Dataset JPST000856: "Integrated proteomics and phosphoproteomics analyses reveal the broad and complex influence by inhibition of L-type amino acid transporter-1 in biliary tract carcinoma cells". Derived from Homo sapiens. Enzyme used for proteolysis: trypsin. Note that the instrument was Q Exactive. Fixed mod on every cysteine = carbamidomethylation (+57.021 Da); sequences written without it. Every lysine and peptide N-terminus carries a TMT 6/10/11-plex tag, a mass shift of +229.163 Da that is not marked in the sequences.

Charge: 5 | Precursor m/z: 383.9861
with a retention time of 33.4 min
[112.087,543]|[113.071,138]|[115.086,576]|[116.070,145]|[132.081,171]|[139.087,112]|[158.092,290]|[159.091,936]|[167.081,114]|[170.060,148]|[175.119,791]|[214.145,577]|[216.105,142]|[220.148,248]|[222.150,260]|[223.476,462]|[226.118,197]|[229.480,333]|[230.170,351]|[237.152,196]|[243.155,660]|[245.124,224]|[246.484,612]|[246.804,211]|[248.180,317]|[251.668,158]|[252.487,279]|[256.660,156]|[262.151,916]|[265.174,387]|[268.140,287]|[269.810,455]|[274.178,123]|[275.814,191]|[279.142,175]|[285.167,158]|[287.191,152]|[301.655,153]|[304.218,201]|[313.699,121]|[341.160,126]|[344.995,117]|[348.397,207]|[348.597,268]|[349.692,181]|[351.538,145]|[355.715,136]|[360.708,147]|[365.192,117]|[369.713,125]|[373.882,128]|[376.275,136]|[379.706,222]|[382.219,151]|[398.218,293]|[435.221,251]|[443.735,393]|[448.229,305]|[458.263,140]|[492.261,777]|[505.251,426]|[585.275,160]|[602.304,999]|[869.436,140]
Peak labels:
y1 +R	175.119
y2 +S	262.151
y3 +W	448.229
y4 +G	505.251
y5 +P	602.304
y5^2+	301.655
y6^2+ +R	379.706
y7^2+ +Q	443.735
y8^2+ +P	492.261
b1 +G	287.191
b2^2+ +R	222.150
y1-17	158.092
y2-17	245.124
y3-17^2+	216.105
y5-17	585.275
y7-17	869.436
y7-17^2+	435.221
b3-98^2+	256.660
internal PQ	226.118
internal QR	285.167
internal PGW	341.160
internal PQR	382.219
imm(R-17)	112.087
imm(W)	159.091
tag ion	230.170
Top candidate: GRS[+79.9663]RS[+79.9663]PQRPGWSR (confidence 99%)
Modifications: phosphorylation on S3 and phosphorylation on S5
Molecular formula: C71[13C]4H125N28[15N]O26P2
Theoretical neutral mass: 1914.8930 Da
Mass error: +0.6 ppm
Explained intensity: 49%
Backbone bonds with an ion: 10 of 12
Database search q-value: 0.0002
Protein match: Serine/arginine repetitive matrix protein 2 (SRRM2, Q9UQ35)
Taxon: Homo sapiens
Precursor neutral mass: 1914.894 Da